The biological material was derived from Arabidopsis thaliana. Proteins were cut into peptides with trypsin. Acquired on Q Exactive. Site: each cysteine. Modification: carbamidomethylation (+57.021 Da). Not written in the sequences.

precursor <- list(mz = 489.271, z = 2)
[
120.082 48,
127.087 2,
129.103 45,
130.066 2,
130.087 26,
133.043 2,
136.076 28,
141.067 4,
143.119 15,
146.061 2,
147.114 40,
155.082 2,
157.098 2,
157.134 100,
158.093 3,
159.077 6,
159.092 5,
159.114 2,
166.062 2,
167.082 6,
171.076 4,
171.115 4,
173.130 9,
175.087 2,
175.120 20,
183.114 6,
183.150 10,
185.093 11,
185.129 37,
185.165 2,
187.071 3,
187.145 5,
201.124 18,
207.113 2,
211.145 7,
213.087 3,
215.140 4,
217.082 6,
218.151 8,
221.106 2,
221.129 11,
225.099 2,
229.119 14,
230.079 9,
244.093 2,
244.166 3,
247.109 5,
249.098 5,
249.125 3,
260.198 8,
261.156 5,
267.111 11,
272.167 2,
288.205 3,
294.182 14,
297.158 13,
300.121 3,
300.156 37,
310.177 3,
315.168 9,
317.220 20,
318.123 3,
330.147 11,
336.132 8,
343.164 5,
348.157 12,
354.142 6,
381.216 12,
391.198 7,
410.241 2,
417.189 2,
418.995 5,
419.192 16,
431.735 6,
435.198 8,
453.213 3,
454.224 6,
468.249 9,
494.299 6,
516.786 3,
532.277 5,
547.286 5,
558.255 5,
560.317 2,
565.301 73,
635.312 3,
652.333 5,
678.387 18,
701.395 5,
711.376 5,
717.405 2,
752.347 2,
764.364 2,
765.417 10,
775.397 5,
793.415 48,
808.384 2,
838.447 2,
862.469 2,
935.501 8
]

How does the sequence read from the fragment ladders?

The precursor sits at m/z 489.271 with charge 2+, so the neutral mass is 976.527 Da.

From a start of water plus a proton (19.018), the y ions read from the C-terminal end:
y1 147.114: +128.096 = K
y2 218.151: +71.037 = A
y3 381.216: +163.065 = Y
y4 468.249: +87.033 = S
y5 565.301: +97.052 = P
y6 678.387: +113.086 = L/I
y7 793.415: +115.028 = D
The last y ion falls 184.12 short of MH+, which corresponds to a gap (could be A + L/I, in either order)

For the b series, read from the N-terminus and start from a proton (1.007):
b2 185.129: +184.122 = a gap (could be A + L/I, in either order)
b3 300.156: +115.027 = D

Putting the steps together: [gap 184.122]DLPSYAK. This is not a full sequence. L is written for L/I.

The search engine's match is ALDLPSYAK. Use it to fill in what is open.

184.122 Da is AL, whose residues add up to 184.121.
Its calculated mass is 976.523 Da, and the precursor gives 976.527.

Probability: 99%
Explained peaks: 147.114 is y(1), 218.151 is y(2), 381.216 is y(3), 468.249 is y(4), 565.301 is y(5), 678.387 is y(6), 793.415 is y(7), 185.129 is b(2), 300.156 is b(3), 129.103 is y(1)-H2O, 130.087 is y(1)-NH3, 201.124 is y(2)-NH3, 547.286 is y(5)-H2O, 775.397 is y(7)-H2O, 157.134 is a(2), 157.098 is int. PS-CO, 167.082 is int. PS-H2O, 183.150 is int. LP-CO, 185.093 is int. PS, 211.145 is int. LP, 229.119 is int. LD, 330.147 is int. PSY-H2O, 348.157 is int. PSY, 136.076 is Y immonium